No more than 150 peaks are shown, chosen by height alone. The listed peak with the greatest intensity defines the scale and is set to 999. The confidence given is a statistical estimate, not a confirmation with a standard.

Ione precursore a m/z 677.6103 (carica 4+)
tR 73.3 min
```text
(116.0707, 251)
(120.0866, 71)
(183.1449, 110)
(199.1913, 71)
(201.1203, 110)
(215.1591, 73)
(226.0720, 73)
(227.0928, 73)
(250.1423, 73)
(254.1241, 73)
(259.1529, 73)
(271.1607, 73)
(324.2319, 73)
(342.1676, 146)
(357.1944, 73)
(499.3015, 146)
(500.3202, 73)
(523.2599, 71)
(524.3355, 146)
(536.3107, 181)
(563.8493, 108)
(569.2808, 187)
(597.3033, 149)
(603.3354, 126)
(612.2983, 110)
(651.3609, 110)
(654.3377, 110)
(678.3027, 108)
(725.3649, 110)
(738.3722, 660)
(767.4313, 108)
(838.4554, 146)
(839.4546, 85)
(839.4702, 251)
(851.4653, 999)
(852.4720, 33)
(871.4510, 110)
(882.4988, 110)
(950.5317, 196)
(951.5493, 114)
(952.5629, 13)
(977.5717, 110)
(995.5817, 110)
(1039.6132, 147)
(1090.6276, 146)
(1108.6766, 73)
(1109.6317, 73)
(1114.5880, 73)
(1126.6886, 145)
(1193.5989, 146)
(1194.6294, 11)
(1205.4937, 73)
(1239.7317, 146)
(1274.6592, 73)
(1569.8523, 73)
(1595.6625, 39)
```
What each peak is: 536.3107 -> y4; 738.3722 -> y6 +SD; 851.4653 -> y7 +I; 950.5317 -> y8 +V; 1193.5989 -> y10 +NE; 597.3033 -> y10^2+; 767.4313 -> b7; 838.4554 -> b8 +A; 951.5493 -> b9 +L; 1114.5880 -> b10 +Y; 839.4546 -> b8 isotope; 852.4720 -> y7 isotope
Best candidate: LLKPDEAALYTDALNEVISDFITR [90%]
Modifications: none
Monoisotopic mass: 2706.4116 Da
Precursor mass error: +0.2 ppm
Share of listed intensity explained: 39%
Backbone bonds with an ion: 9 of 23
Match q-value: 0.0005
Observed mass: 2706.412 Da

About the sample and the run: Protease for the digest: trypsin.